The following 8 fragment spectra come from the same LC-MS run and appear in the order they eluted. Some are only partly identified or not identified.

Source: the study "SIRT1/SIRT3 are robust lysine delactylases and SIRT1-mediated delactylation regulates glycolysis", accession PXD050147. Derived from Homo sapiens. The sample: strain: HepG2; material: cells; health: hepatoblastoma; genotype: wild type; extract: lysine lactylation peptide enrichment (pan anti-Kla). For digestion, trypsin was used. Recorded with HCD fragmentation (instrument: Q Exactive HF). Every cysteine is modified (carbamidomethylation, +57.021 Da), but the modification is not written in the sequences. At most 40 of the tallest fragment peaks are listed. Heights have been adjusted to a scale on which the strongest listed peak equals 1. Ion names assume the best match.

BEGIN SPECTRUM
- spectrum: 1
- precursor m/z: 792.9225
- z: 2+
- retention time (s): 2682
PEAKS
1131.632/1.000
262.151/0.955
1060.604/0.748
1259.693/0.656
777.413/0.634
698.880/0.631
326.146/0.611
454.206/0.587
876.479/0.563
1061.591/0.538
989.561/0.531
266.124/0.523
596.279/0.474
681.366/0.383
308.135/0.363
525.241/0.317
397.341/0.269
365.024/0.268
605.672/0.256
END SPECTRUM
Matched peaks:
m/z 262.151: y2
m/z 777.413: y6
m/z 876.479: y7
m/z 989.561: y8
m/z 1060.604: y9
m/z 1131.632: y10
m/z 1259.693: y11
m/z 698.880: y12++
m/z 326.146: b3
m/z 454.206: b4
m/z 525.241: b5
m/z 596.279: b6
m/z 308.135: b3-H2O
m/z 266.124: internal HQ
Top candidate: STHQAAIVSK[+72.0211]IDSR (85%)
Theoretical neutral mass: 1583.8267 Da
Mass error: +2.3 ppm
Protein: Caldesmon (CALD1, Q05682)

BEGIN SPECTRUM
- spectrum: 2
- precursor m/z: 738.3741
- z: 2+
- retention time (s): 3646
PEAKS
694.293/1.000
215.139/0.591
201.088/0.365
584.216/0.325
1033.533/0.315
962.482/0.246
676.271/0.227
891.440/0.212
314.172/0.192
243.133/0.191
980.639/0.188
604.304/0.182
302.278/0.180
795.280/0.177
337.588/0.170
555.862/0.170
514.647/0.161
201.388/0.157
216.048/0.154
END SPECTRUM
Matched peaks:
m/z 604.304: y5
m/z 891.440: y7
m/z 962.482: y8
m/z 1033.533: y9
m/z 243.133: b2
m/z 314.172: b3
m/z 215.139: a2
Top candidate: ELAEAASK[+72.0211]WAAEK (70%)

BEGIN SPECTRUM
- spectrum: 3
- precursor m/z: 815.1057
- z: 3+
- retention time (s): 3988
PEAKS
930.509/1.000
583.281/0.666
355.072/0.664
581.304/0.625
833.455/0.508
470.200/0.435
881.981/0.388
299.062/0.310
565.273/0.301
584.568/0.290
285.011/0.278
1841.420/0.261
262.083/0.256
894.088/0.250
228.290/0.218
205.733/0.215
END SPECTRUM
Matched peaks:
m/z 581.304: y5
m/z 833.455: y14++
m/z 881.981: y15++
m/z 930.509: y16++
m/z 470.200: b5
m/z 583.281: b6
m/z 565.273: b6-H2O
Top candidate: GTSSHLPPPPK[+72.0211]LLAQQHPPPDR isolated at M+1 (40%)

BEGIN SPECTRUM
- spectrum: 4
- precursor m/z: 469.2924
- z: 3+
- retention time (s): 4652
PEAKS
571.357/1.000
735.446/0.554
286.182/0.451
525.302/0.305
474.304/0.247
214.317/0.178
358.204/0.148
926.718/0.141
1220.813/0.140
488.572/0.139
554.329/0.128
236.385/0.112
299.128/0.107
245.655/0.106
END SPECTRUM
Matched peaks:
m/z 474.304: y3
m/z 571.357: y4
m/z 286.182: y4++
m/z 525.302: b5
m/z 735.446: b7
m/z 358.204: y2-NH3
m/z 554.329: y4-NH3
Top candidate: KGPELPLVPVK[+72.0211]R isolated at M+1 (40%)

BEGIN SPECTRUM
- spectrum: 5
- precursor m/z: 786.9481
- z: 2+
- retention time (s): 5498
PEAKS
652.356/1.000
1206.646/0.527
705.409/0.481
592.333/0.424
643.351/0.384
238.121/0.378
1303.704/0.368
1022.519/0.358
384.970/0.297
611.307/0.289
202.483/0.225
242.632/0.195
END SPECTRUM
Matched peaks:
m/z 592.333: y5
m/z 705.409: y6
m/z 1206.646: y11
m/z 1303.704: y12
m/z 652.356: y12++
m/z 643.351: y12-H2O++
Top candidate: IGVPSATEIIK[+72.0211]ASSK (35%)

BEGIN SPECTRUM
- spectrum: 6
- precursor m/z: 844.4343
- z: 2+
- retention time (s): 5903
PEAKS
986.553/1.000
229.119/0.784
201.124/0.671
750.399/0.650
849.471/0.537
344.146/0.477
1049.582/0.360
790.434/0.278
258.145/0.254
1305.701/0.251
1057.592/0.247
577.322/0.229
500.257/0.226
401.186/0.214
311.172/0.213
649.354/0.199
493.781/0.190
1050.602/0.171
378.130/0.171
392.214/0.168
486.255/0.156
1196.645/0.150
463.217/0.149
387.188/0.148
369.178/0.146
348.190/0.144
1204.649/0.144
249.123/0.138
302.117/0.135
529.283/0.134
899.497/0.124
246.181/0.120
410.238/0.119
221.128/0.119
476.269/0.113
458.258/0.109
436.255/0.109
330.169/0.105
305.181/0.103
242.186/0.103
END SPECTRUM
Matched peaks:
m/z 305.181: y3
m/z 392.214: y4
m/z 649.354: y7
m/z 750.399: y8
m/z 849.471: y9
m/z 1049.582: y10
m/z 1196.645: y11
m/z 229.119: b2
m/z 344.146: b3
m/z 201.124: a2
m/z 258.145: internal VTG
m/z 348.190: internal FK[+72.0211]
m/z 378.130: internal DDF
m/z 458.258: internal K[+72.0211]VTG
Top candidate: LDDFFK[+72.0211]VTGSLSSAK isolated at M+1 (90%)
Theoretical neutral mass: 1685.8512 Da
Protein: Flap endonuclease 1 (FEN1, P39748)

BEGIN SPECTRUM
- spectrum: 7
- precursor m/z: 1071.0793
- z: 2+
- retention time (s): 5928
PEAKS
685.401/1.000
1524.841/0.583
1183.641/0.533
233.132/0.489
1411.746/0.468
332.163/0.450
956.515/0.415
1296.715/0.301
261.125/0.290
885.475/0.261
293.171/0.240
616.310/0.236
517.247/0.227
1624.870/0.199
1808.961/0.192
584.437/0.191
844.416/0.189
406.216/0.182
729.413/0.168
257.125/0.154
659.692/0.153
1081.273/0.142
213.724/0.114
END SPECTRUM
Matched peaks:
m/z 685.401: y5
m/z 885.475: y7
m/z 956.515: y8
m/z 1183.641: y10
m/z 1296.715: y11
m/z 1411.746: y12
m/z 1524.841: y13
m/z 1808.961: y16
m/z 261.125: b2
m/z 332.163: b3
m/z 517.247: b5
m/z 616.310: b6
m/z 844.416: b8
m/z 233.132: a2
m/z 257.125: internal AGQ
Top candidate: M[+15.9949]IAGQVLDINLAAEPK[+72.0211]VNR isolated at M+1 (90%)
Theoretical neutral mass: 2139.1358 Da
Protein: Heterogeneous nuclear ribonucleoproteins C1/C2 (HNRNPC, P07910)

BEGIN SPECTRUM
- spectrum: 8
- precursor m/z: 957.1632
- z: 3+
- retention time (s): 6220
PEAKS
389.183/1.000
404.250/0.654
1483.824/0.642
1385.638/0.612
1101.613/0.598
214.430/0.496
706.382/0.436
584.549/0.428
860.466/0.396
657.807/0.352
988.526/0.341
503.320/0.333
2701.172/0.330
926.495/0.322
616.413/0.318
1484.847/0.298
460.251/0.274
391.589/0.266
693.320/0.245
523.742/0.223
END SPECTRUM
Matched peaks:
m/z 404.250: y4
m/z 503.320: y5
m/z 616.413: y6
m/z 860.466: y8
m/z 988.526: y9
m/z 1101.613: y10
m/z 1483.824: y14
m/z 657.807: b10++
m/z 1385.638: b11
m/z 693.320: b11++
Top candidate: K[+72.0211]PEEIKQCNDAPVSVLQEDIVGSLK isolated at M+1 (25%); alternatively KPEEIK[+72.0211]QCNDAPVSVLQEDIVGSLK isolated at M+1 (15%)
The peaks do not settle the modification site.